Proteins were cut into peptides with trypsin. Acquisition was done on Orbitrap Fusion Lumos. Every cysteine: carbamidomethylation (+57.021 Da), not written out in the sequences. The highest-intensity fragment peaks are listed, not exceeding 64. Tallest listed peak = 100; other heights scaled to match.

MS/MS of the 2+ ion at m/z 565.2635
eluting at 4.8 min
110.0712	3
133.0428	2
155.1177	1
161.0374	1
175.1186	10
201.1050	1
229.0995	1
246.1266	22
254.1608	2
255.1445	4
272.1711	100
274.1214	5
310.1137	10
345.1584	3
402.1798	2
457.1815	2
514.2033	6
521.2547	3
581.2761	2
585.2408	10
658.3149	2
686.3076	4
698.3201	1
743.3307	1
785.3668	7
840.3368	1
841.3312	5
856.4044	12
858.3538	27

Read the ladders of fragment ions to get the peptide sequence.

The neutral mass is 1128.512 Da for the 2+ precursor at m/z 565.2635.

y-ion ladder, read starting at the C-terminus, from H2O plus a proton (19.018):
y1 175.1186: +156.1008 = R
y2 272.1711: +97.0525 = P
y? 581.2761: +309.1050 = a gap (residues unknown)
y? 785.3668: +204.0907 = a gap, perhaps F + G
y? 856.4044: +71.0376 = A
Mass difference, last y ion to MH+: 273.12 = a gap, perhaps C(+57.02) + L/I, or S + W

b-ion ladder, read starting at the N-terminus, from a single proton (1.007):
b2 274.1214: +273.1141 = a gap, perhaps C(+57.02) + L/I, or S + W
b3 345.1584: +71.0370 = A
b4 402.1798: +57.0214 = G
b6 686.3076: +284.1278 = a gap, perhaps F + H
b7 743.3307: +57.0231 = G
b8 858.3538: +115.0231 = D
Remaining mass between the last b ion and MH+ - H2O: 253.16 = a gap, perhaps P + R

Given the precursor mass, the b ion at 402.1798 and the y ion at 581.2761 break bonds that are 147.07 apart: F
Given the precursor mass, the b ion at 686.3076 and the y ion at 581.2761 break bonds that are 137.06 apart: H

So far the sequence reads <273.1141>AGFHGDPR, with masses in place of the unread parts.

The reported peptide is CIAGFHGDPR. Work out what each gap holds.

C(+57.02)I accounts for the 273.1141 gap (calc. 273.115).
Its calculated mass is 1128.513 Da, and the precursor gives 1128.512.

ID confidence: firm
Peak labels:
m/z 175.1186: y1 +R
m/z 272.1711: y2 +P
m/z 581.2761: y5 +HGD
m/z 785.3668: y7 +GF
m/z 856.4044: y8 +A
m/z 274.1214: b2 +CI
m/z 345.1584: b3 +A
m/z 402.1798: b4 +G
m/z 686.3076: b6 +FH
m/z 743.3307: b7 +G
m/z 858.3538: b8 +D
m/z 254.1608: y2-H2O
m/z 255.1445: y2-NH3
m/z 840.3368: b8-H2O
m/z 133.0428: a1
m/z 246.1266: a2
m/z 658.3149: a6
m/z 310.1137: internal HGD
m/z 457.1815: internal FHGD
m/z 110.0712: H immonium